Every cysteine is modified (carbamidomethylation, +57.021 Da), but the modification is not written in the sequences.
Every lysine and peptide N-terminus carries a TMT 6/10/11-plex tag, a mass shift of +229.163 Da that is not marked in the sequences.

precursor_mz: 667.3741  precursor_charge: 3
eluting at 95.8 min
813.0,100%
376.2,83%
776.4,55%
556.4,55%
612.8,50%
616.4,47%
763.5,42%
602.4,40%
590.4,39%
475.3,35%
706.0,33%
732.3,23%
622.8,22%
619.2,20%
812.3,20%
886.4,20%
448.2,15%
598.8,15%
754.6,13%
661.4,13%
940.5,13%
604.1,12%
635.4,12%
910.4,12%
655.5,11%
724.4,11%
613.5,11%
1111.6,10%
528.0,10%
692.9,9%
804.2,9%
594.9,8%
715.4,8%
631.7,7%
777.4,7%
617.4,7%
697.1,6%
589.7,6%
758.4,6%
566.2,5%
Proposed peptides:
1. TN(deam)GLPVQNGIDADVK: 0.95
Modified residues: deamidation on N2; Molecular formula: C81[13C]8H148N20[15N]2O29; Calculated mass: 1999.0992 Da; Share of listed intensity explained: 75%; Backbone bonds with an ion: 10 of 14; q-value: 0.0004; From protein: Pumilio homolog 1 (PUM1, Q14671); Protein positions: 279-293; Species: Homo sapiens; Precursor neutral mass: 1999.100 Da; Residues the ladder does not order: T1-L4, P5-V6
Fragment annotation: 376.2 y1+, 475.3 y2+, 528.0 b8++, 556.4 b9++, 590.4 y3+, 594.9 y9++, 604.1 b10-H2O++, 612.8 b10++, 616.4 b4+, 617.4 b4+ iso1, 635.4 y10-H2O++, 661.4 y4+, 692.9 y11++, 697.1 b12-H2O++, 706.0 b12++, 754.6 b13-H2O++, 758.4 y5-H2O+, 763.5 b13++, 776.4 y5+, 777.4 y5+ iso1, 804.2 b14-H2O++, 812.3 b6+, 813.0 b14++, 940.5 b7+, 1111.6 b9+

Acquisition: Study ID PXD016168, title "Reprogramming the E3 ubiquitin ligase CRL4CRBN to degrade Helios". The sample was obtained from Homo sapiens. Experimental condition: run type: fraction series; strain: Jurkat; material: cells; health: T-cell acute lymphoblastic leukemia cell line; time: 4 hours; tmt channels: vehicle (DMSO) x3, ALV1 1 µM, ALV2 1 µM; fraction: 5. Proteins were subjected to digestion with trypsin. Fragmentation: CID; instrument: Orbitrap Fusion Lumos. Fragments were measured at unit resolution, so match them within 0.5 m/z.